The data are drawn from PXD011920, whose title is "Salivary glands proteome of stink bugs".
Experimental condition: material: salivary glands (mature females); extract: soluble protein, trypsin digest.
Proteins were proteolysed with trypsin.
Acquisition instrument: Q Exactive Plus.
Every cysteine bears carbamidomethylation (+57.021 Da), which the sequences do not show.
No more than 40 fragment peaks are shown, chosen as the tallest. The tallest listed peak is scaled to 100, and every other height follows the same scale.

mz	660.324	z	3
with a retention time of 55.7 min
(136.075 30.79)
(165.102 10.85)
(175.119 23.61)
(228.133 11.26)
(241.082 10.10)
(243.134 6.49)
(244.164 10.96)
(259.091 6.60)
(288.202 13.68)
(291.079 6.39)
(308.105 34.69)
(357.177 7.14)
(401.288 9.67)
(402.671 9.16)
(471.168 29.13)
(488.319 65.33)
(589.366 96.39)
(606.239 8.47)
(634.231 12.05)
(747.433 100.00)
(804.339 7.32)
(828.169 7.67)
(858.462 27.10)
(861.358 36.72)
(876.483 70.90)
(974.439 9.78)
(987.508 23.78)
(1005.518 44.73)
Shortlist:
  FCYYLGGLEESATSILR (0.99)
Mods: only the fixed ones; Chemical formula: C89H135N21O28S; Explained intensity: 94%; Cleavages seen: 13 of 16; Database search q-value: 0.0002
Ion assignments:
| m/z | ion |
|---|---|
| 136.08 | imm(Y) |
| 175.12 | y1 |
| 228.13 | internal LGG |
| 241.08 | internal EE-H2O |
| 243.13 | internal LE |
| 259.09 | internal EE |
| 288.20 | y2 |
| 308.11 | b2 |
| 357.18 | internal GGLE |
| 401.29 | y3 |
| 471.17 | b3 |
| 488.32 | y4 |
| 589.37 | y5 |
| 606.24 | a4 |
| 634.23 | b4 |
| 747.43 | y7 |
| 804.34 | b6 |
| 858.46 | y8-H2O |
| 861.36 | b7 |
| 876.48 | y8 |
| 974.44 | b8 |
| 987.51 | y9-H2O |
| 1005.52 | y9 |